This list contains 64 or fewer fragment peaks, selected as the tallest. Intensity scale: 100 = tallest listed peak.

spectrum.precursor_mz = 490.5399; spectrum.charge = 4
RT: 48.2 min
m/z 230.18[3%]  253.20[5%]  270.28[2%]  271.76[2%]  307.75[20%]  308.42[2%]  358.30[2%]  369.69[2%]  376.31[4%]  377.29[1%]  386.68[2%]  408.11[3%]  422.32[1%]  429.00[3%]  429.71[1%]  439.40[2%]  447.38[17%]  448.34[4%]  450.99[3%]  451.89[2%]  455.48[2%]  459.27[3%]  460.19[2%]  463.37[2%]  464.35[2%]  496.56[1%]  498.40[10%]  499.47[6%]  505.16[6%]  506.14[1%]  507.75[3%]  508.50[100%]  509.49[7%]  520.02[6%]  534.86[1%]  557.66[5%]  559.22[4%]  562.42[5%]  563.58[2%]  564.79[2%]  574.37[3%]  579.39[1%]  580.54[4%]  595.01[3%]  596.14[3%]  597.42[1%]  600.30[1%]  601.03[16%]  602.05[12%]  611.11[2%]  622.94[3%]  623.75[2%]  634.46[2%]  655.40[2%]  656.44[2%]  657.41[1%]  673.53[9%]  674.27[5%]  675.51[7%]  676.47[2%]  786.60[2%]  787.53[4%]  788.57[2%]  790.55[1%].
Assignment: [TMT6plex]-RIDTGAGDLRIDAK[TMT6plex]
Match confidence: 99%
PTMs: a TMT 6/10/11-plex tag on the N-terminus and a TMT 6/10/11-plex tag on K14 | Molecular formula: C78[13C]8H149N23[15N]2O26 | Monoisotopic mass: 1958.1315 Da | Precursor mass error: -0.5 ppm | Backbone bonds with an ion: 9 of 13
Fragment matches:
m/z 230.18[3%] [none]  253.20[5%] [none]  270.28[2%] [none]  271.76[2%] [none]  307.75[20%] [b3²⁺]  308.42[2%] [none]  358.30[2%] [none]  369.69[2%] [none]  376.31[4%] [y1]  377.29[1%] [y1 M+1]  386.68[2%] [none]  408.11[3%] [none]  422.32[1%] [none]  429.00[3%] [none]  429.71[1%] [none]  439.40[2%] [none]  447.38[17%] [y2]  448.34[4%] [y2 M+1]  450.99[3%] [b7²⁺]  451.89[2%] [none]  455.48[2%] [none]  459.27[3%] [none]  460.19[2%] [none]  463.37[2%] [none]  464.35[2%] [none]  496.56[1%] [none]  498.40[10%] [none]  499.47[6%] [none]  505.16[6%] [none]  506.14[1%] [none]  507.75[3%] [none]  508.50[100%] [b8²⁺]  509.49[7%] [none]  520.02[6%] [none]  534.86[1%] [none]  557.66[5%] [none]  559.22[4%] [none]  562.42[5%] [y3]  563.58[2%] [y3 M+1]  564.79[2%] [none]  574.37[3%] [none]  579.39[1%] [none]  580.54[4%] [none]  595.01[3%] [none]  596.14[3%] [none]  597.42[1%] [none]  600.30[1%] [none]  601.03[16%] [none]  602.05[12%] [none]  611.11[2%] [none]  622.94[3%] [y10²⁺]  623.75[2%] [none]  634.46[2%] [none]  655.40[2%] [none]  656.44[2%] [none]  657.41[1%] [none]  673.53[9%] [y11²⁺]  674.27[5%] [none]  675.51[7%] [y4]  676.47[2%] [y4 M+1]  786.60[2%] [none]  787.53[4%] [y13²⁺]  788.57[2%] [none]  790.55[1%] [none].

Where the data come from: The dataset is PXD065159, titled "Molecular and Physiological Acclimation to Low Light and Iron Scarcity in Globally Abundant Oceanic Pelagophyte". The sample is from Pelagomonas calceolata. The study examines how the marine pelagophyte Pelagomonas calceolata acclimates to combined iron and light limitation. Cultures grown at high or low light and iron replete, deplete, or iron-resupplied were sampled at day and night for TMT-labelled proteomics, pooled into five TMT 10-plex sets with internal reference channels and fractionated by high-pH chromatography. Sample details: strain: CCMP1756; material: cells; medium: Aquil synthetic seawater; mixed conditions: iron replete, deplete and resupply at high and low light, day and night, plus pooled reference; fraction: 10. Enzyme used for proteolysis: trypsin. Tandem mass spectra were obtained on LTQ Orbitrap Velos by means of CID fragmentation. Fragments were measured at unit resolution, so match them within 0.5 m/z.